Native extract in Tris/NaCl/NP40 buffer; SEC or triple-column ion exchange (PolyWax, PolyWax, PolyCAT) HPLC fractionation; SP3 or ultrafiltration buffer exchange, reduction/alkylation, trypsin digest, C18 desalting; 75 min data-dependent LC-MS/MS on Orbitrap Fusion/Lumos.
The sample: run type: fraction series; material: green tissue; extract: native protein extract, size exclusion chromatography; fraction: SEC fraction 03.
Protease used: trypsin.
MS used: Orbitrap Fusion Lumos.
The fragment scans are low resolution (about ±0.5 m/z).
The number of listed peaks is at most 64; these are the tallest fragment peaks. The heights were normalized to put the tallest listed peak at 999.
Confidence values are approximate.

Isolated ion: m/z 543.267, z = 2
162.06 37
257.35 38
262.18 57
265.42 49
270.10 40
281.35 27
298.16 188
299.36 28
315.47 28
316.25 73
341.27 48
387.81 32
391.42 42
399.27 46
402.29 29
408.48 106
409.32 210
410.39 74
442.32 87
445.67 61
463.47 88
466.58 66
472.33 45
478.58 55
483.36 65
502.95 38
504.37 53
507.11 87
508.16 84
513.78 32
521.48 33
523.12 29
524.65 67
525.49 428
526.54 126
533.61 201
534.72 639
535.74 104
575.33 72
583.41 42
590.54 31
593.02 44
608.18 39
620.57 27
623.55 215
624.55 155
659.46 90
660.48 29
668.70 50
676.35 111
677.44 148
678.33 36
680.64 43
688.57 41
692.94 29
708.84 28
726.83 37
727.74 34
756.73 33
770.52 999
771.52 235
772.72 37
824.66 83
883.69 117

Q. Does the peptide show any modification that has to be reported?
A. No modification to report.

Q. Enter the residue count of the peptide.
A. The peptide has 9 residues.

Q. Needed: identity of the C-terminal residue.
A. R, arginine.

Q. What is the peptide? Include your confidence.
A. DSIFDVFSR - 99%

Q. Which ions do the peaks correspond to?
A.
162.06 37 ?
257.35 38 ?
262.18 57 y2
265.42 49 ?
270.10 40 ?
281.35 27 ?
298.16 188 b3-H2O
299.36 28 ?
315.47 28 ?
316.25 73 b3
341.27 48 ?
387.81 32 ?
391.42 42 y3-H2O
399.27 46 ?
402.29 29 ?
408.48 106 ?
409.32 210 y3
410.39 74 y3 iso1
442.32 87 y7++
445.67 61 ?
463.47 88 b4
466.58 66 ?
472.33 45 ?
478.58 55 ?
483.36 65 ?
502.95 38 ?
504.37 53 ?
507.11 87 ?
508.16 84 ?
513.78 32 ?
521.48 33 ?
523.12 29 ?
524.65 67 ?
525.49 428 ?
526.54 126 ?
533.61 201 ?
534.72 639 precursor-H2O++
535.74 104 ?
575.33 72 ?
583.41 42 ?
590.54 31 ?
593.02 44 ?
608.18 39 ?
620.57 27 ?
623.55 215 y5
624.55 155 ?
659.46 90 b6-H2O
660.48 29 b6-H2O iso1
668.70 50 ?
676.35 111 ?
677.44 148 b6
678.33 36 b6 iso1
680.64 43 ?
688.57 41 ?
692.94 29 ?
708.84 28 ?
726.83 37 ?
727.74 34 ?
756.73 33 ?
770.52 999 y6
771.52 235 y6 iso1
772.72 37 ?
824.66 83 b7
883.69 117 y7

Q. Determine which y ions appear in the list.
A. y2, y3, y5, y6 and y7.

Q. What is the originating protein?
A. Uncharacterized protein (SELMODRAFT_77935, D8QUK1), residues 131 to 139; number of other genes with the same peptide: 1.

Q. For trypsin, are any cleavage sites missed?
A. No site was missed.